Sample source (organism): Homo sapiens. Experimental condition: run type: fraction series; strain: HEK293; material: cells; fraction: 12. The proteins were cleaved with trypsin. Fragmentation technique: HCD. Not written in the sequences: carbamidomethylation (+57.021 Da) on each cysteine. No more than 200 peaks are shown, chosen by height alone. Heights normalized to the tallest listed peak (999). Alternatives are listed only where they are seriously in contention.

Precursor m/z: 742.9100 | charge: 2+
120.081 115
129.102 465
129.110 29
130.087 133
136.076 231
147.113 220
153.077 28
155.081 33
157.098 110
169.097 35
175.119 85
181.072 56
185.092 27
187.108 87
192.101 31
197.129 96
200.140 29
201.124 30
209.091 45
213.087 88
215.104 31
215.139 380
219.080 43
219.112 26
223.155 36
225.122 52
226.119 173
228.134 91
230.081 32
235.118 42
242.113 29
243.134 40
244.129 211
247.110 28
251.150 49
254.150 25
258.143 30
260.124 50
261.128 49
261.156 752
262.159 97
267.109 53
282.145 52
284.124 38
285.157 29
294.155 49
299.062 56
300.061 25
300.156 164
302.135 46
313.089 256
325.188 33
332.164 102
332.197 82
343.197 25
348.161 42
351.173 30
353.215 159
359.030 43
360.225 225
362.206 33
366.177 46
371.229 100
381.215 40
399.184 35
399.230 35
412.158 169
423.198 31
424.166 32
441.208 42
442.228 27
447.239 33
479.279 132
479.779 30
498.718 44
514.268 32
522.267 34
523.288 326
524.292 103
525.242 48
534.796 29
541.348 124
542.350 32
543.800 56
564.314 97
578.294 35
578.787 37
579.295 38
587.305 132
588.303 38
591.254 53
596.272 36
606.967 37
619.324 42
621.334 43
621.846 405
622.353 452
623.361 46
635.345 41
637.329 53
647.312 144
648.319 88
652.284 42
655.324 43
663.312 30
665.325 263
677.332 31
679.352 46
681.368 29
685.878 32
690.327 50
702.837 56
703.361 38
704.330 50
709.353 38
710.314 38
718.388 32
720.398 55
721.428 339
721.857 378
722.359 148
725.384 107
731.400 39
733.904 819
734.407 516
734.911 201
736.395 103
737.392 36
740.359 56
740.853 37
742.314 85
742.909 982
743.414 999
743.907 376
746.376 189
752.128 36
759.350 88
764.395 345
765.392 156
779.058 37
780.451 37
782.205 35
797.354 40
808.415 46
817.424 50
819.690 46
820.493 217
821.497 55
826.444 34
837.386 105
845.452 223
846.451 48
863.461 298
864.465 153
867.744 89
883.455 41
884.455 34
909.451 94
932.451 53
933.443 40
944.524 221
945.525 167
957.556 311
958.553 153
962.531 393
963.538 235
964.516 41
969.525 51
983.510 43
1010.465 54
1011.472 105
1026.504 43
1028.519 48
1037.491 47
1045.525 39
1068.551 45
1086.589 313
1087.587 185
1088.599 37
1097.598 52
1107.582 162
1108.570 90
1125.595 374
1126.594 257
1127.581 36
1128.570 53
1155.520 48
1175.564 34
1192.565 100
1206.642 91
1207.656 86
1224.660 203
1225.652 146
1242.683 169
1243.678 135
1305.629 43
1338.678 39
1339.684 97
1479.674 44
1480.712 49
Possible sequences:
* Q[+0.9840]IGVEHVVVYVNK (0.99)
Chemical formula: C68H109N17O20 | Monoisotopic mass: 1483.8035 Da | Mass error: +1.3 ppm | Intensity explained: 65% | From protein: Elongation factor Tu, mitochondrial (TUFM, P49411) | Protein positions: 173-185 | Organism: Homo sapiens
Fragment ions: precursor++ isotope 743.414, precursor++ 742.909, precursor-H2O++ 733.904, y2+ 261.156, precursor-H2O++ isotope 734.407, y1-H2O+ 129.102, y5+ 622.353, y11++ 621.846, b9+ 962.531, a2+ 215.139, b10+ 1125.595, b7+ 764.395, y6+ 721.428, y4+ 523.288, y9+ 1086.589, y8+ 957.556, b8+ 863.461, b6+ 665.325, b10+ isotope 1126.594, b9+ isotope 963.538, immonium Y 136.076, y3+ 360.225, b8-H2O+ 845.452, b9-H2O+ 944.524, y1+ 147.113, y7+ 820.493, y2-NH3+ 244.129, b11+ 1224.660, precursor-H2O++ 2nd isotope 734.911, b7-H2O+ 746.376, y9+ isotope 1087.587, y11+ 1242.683, b9-H2O+ isotope 945.525, b3+ 300.156, b10-H2O+ 1107.582, b7+ isotope 765.392, b8+ isotope 864.465, y8+ isotope 958.553, b6-H2O+ 647.312, y11+ isotope 1243.678, y1-NH3+ 130.087, y8++ 479.279, int. GV 157.098, y4+ isotope 524.292, a7+ 736.395, y2+ isotope 262.159, b11-H2O+ 1206.642, b10-NH3+ 1108.570, b6-H2O+ isotope 648.319, y9++ 543.800, y7+ isotope 821.497, a6+ 637.329, int. EH 267.109, a10+ 1097.598, b3-H2O+ 282.145, b2-H2O+ 225.122, b8-H2O+ isotope 846.451, int. VEH 366.177, y5+ isotope 623.361, b4-H2O+ 381.215, b2+ 243.134, y9+ 2nd isotope 1088.599, a7+ isotope 737.392, int. VVY 362.206, int. GVEH 423.198, y8++ isotope 479.779, y9-H2O++ 534.796, y3-NH3+ 343.197